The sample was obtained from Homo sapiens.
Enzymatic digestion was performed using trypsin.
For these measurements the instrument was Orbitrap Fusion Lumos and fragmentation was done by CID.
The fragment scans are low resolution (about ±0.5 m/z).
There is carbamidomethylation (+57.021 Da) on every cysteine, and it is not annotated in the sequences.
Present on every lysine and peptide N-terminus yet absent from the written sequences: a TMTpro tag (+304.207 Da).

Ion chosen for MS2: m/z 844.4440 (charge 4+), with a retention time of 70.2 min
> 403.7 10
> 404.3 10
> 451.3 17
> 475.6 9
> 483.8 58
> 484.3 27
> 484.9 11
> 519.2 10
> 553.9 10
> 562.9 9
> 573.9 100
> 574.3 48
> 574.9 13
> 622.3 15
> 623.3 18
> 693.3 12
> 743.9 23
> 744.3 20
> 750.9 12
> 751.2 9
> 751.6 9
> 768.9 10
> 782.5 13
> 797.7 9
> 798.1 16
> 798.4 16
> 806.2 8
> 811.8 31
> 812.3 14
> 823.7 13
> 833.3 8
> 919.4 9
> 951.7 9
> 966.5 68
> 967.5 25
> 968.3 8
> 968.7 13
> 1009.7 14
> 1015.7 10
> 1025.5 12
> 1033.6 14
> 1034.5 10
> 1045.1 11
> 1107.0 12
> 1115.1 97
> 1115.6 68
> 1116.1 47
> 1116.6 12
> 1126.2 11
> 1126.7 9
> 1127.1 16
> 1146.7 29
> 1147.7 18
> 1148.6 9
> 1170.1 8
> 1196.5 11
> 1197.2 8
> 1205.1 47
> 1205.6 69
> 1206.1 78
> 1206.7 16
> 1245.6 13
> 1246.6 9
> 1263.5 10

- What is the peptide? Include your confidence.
  GGNCLLNIPKPDEAYSAPSCGNK - firm

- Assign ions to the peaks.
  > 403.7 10 n/a
> 404.3 10 n/a
> 451.3 17 y1
> 475.6 9 n/a
> 483.8 58 y6^2
> 484.3 27 n/a
> 484.9 11 n/a
> 519.2 10 n/a
> 553.9 10 n/a
> 562.9 9 y8^2
> 573.9 100 b8^2
> 574.3 48 n/a
> 574.9 13 n/a
> 622.3 15 y3
> 623.3 18 n/a
> 693.3 12 b4
> 743.9 23 n/a
> 744.3 20 y11^2
> 750.9 12 n/a
> 751.2 9 n/a
> 751.6 9 n/a
> 768.9 10 n/a
> 782.5 13 y4
> 797.7 9 n/a
> 798.1 16 n/a
> 798.4 16 n/a
> 806.2 8 b5
> 811.8 31 n/a
> 812.3 14 n/a
> 823.7 13 n/a
> 833.3 8 n/a
> 919.4 9 b6
> 951.7 9 n/a
> 966.5 68 y6
> 967.5 25 y6+i
> 968.3 8 n/a
> 968.7 13 n/a
> 1009.7 14 n/a
> 1015.7 10 n/a
> 1025.5 12 n/a
> 1033.6 14 b7
> 1034.5 10 b7+i
> 1045.1 11 n/a
> 1107.0 12 n/a
> 1115.1 97 y15^2
> 1115.6 68 n/a
> 1116.1 47 n/a
> 1116.6 12 n/a
> 1126.2 11 b15^2
> 1126.7 9 n/a
> 1127.1 16 n/a
> 1146.7 29 b8
> 1147.7 18 b8+i
> 1148.6 9 n/a
> 1170.1 8 n/a
> 1196.5 11 n/a
> 1197.2 8 n/a
> 1205.1 47 n/a
> 1205.6 69 b17^2
> 1206.1 78 n/a
> 1206.7 16 n/a
> 1245.6 13 n/a
> 1246.6 9 n/a
> 1263.5 10 n/a

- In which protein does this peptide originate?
  Disintegrin and metalloproteinase domain-containing protein 9 (ADAM9, Q13443), residues 398 to 420.

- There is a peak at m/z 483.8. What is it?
  You are looking at y6^2 at m/z 483.8, which corresponds to the last 6 residues (PSCGNK), charge 2+.

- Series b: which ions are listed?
  b4, b5, b6, b7, b8, b15 and b17.

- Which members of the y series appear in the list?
  y1, y3, y4, y6, y8, y11 and y15.